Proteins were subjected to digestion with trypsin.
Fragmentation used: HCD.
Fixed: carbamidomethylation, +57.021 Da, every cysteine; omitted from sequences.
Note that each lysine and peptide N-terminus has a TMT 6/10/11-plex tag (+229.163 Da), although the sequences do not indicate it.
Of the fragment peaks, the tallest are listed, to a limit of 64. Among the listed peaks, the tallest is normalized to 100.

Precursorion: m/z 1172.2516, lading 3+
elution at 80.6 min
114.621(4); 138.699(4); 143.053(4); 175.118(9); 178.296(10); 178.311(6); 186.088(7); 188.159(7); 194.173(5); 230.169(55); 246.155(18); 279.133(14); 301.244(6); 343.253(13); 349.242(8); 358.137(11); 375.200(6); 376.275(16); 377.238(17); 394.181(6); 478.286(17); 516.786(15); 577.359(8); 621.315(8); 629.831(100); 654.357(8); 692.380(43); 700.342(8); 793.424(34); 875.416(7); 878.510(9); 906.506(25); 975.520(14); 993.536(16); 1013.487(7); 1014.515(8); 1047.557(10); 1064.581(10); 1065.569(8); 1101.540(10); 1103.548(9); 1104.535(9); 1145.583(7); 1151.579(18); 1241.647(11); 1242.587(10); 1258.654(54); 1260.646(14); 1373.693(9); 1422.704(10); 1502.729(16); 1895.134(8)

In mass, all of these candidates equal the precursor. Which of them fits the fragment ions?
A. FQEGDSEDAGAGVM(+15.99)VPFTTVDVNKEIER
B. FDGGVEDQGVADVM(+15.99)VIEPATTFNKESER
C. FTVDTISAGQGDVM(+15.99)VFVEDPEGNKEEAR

It's C: FTVDTISAGQGDVM(+15.99)VFVEDPEGNKEEAR.

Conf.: 0.99
Fragment assignments:
* 175.118 = y_1+
* 246.155 = y_2+
* 375.200 = y_3+
* 516.786 = y_7++
* 1258.654 = y_9+
* 629.831 = y_9++
* 1373.693 = y_10+
* 1502.729 = y_11+
* 377.238 = b_1+
* 478.286 = b_2+
* 577.359 = b_3+
* 692.380 = b_4+
* 793.424 = b_5+
* 906.506 = b_6+
* 993.536 = b_7+
* 1064.581 = b_8+
* 1241.647 = y_9-NH3+
* 621.315 = y_9-NH3++
* 975.520 = b_7-H2O+
* 349.242 = a_1+
* 186.088 = internal GQ
* 358.137 = internal GQGD
* 394.181 = internal M(+15.99)VF
* 230.169 = intact tag